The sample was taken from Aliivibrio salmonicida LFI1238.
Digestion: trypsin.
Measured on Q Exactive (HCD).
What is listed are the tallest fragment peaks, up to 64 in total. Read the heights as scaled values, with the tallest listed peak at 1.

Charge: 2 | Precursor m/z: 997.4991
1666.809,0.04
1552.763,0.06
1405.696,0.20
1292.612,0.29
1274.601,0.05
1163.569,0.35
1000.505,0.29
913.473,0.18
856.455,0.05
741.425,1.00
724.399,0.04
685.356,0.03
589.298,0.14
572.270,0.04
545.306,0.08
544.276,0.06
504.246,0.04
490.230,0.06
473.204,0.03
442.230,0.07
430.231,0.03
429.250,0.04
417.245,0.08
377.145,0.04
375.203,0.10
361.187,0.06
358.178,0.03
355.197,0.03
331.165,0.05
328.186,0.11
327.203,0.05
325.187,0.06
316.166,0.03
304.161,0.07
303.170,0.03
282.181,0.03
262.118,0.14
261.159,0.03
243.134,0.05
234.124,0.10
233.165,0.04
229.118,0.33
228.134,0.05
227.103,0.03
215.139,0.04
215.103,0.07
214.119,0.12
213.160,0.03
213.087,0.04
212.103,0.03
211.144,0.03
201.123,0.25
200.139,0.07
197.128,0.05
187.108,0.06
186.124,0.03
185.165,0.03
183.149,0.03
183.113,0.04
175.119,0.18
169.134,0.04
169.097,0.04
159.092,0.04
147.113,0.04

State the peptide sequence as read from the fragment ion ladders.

The precursor's neutral mass is 1992.984 Da, given m/z 997.4991 and charge 2+.

y series from the C-terminal end, starting value H2O + H+ (19.018):
y1 175.119: +156.101 = R
y2 304.161: +129.042 = E
y3 417.245: +113.084 = L/I
y4 545.306: +128.061 = Q
y6 741.425: +196.119 = tentatively P + V, order unknown
y7 856.455: +115.030 = D
y8 913.473: +57.018 = G
y9 1000.505: +87.032 = S
y10 1163.569: +163.064 = Y
y11 1292.612: +129.043 = E
y12 1405.696: +113.084 = L/I
y13 1552.763: +147.067 = F
y14 1666.809: +114.046 = N
From the last y ion to the whole peptide (MH+): 327.18 = an open gap

Reading from the N-terminal end, the b series starts at a proton (1.007):
b2 229.118: +228.111 = tentatively D + L/I, or E + V, or M + P, order unknown
b3 328.186: +99.068 = V
b4 442.230: +114.044 = N
b5 589.298: +147.068 = F

From these steps alone: (228.111 Da)VNFLEYSGD(196.119 Da)QLER. Any L could be I.

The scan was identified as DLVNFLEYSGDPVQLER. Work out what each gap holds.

228.111: DL, 228.111 by calculation
196.119: PV, 196.121 by calculation
The peptide's calculated mass is 1992.979 Da.

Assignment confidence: 99%
Ion assignments: 175.119 [y1]; 304.161 [y2]; 417.245 [y3]; 545.306 [y4]; 741.425 [y6]; 856.455 [y7]; 913.473 [y8]; 1000.505 [y9]; 1163.569 [y10]; 1292.612 [y11]; 1405.696 [y12]; 1552.763 [y13]; 1666.809 [y14]; 229.118 [b2]; 328.186 [b3]; 442.230 [b4]; 589.298 [b5]; 724.399 [y6-NH3]; 1274.601 [y11-H2O]; 572.270 [b5-NH3]; 685.356 [b6-NH3]; 201.123 [a2]; 169.134 [internal PV-CO]; 185.165 [internal LV-CO]; 186.124 [internal VN-CO]; 197.128 [internal PV]; 200.139 [internal VQ-CO]; 213.087 [internal DP]; 213.160 [internal LV]; 214.119 [internal VN]; 215.139 [internal LE-CO]; 228.134 [internal VQ]; 233.165 [internal FL-CO]; 234.124 [internal NF-CO]; 243.134 [internal LE]; 261.159 [internal FL]; 262.118 [internal NF]; 325.187 [internal PVQ]; 327.203 [internal LVN]; 361.187 [internal VNF]; 375.203 [internal NFL]; 504.246 [internal NFLE]